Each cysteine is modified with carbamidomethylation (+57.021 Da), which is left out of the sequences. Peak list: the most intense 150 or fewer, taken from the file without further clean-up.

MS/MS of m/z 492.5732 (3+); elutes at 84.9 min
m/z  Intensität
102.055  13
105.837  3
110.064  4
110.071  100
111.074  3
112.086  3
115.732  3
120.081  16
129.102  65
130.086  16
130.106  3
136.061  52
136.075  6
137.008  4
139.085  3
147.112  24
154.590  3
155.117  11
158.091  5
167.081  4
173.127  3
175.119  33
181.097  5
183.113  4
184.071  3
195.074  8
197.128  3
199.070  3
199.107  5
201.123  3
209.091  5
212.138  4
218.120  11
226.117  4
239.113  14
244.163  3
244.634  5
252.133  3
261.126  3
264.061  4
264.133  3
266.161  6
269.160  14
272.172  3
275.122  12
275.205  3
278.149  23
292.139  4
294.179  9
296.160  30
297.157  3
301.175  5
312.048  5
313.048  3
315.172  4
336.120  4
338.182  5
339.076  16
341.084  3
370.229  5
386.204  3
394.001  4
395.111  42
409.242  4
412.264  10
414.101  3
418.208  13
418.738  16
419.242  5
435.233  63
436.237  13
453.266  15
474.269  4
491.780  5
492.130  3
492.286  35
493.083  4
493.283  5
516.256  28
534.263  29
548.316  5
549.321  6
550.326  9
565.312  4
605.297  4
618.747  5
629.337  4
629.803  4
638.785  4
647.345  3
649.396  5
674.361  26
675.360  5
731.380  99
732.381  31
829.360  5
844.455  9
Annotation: 110.071 -> imm H, 111.074 -> imm H isotope, 112.086 -> imm R-NH3, 136.075 -> imm Y, 158.091 -> y1-NH3, 175.119 -> y1, 181.097 -> int TP-H2O, 199.107 -> int TP, 218.120 -> y3 2+, 239.113 -> b2, 278.149 -> int TPP-H2O, 296.160 -> int TPP, 315.172 -> b6-H2O 2+, 338.182 -> y2, 409.242 -> int PPTI, 418.208 -> y3-NH3, 435.233 -> y3, 436.237 -> y3 isotope, 516.256 -> b5-H2O, 534.263 -> b5, 548.316 -> y4, 629.337 -> b6-H2O, 647.345 -> b6, 674.361 -> y6-H3PO4, 675.360 -> y6-H3PO4 isotope, 731.380 -> y7-H3PO4, 732.381 -> y7-H3PO4 isotope, 829.360 -> y7, 844.455 -> y8-H3PO4
Peptide candidates:
* HTPPTIGGS[Phospho]LPYR, secure, 99%
Chemical formula: C63H99N18O21P; Theoretical neutral mass: 1474.6970 Da; Error: +0.5 ppm; Share of listed intensity explained: 50%; Bond coverage: 7 of 12; Order not fixed by the main ion series: H1-T2, P3-T5, G7-S9

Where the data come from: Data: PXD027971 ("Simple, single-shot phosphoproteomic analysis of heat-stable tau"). Species in the dataset: Macaca mulatta and Rattus norvegicus. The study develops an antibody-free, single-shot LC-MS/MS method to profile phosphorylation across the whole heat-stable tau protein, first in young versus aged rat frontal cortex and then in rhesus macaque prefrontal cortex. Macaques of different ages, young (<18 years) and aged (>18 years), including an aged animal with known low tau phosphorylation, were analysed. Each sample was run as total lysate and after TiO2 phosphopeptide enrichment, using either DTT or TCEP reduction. Experimental condition: material: dorsolateral prefrontal cortex; time: 7 years of age; age group: young; extract: heat-stable fraction, TiO2 phosphopeptide enrichment. Protease: trypsin. What were the spectra measured on? Q Exactive.